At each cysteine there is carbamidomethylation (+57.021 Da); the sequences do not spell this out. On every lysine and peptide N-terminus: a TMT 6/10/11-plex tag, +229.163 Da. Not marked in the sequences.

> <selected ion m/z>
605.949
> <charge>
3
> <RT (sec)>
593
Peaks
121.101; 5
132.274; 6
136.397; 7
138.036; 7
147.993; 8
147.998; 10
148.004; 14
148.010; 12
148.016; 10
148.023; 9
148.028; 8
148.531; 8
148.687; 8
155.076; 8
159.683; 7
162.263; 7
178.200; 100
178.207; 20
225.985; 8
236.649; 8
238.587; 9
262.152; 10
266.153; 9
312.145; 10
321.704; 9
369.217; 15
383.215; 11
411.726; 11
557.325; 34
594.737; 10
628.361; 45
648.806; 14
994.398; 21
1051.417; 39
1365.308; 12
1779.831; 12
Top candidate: QAQAHGSEEEEESR [very likely, 90%]
Elemental formula: C69[13C]4H115N22[15N]O31 | Theoretical neutral mass: 1814.8234 Da | Explained intensity: 36% | Protein match: DnaJ homolog subfamily C member 17 (Dnajc17, Q91WT4) | Precursor neutral mass: 1814.825 Da
Fragment annotation:
262.152,y2+
994.398,y8+
1051.417,y9+
594.737,y10++
557.325,b3+
628.361,b4+
383.215,b5++
411.726,b6++
648.806,b10++

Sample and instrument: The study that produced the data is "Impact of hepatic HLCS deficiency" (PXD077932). Origin (species): Mus musculus. Recorded for this sample: run type: fraction series; material: liver; genotype: Hlcs floxed; time: 24 h fasted; tmt mix: eGFP-injected control and iCre-injected Hlcs liver knockout; fraction: 11. Digestion enzyme: trypsin. Fragmentation by HCD; spectra measured on Orbitrap Fusion Lumos.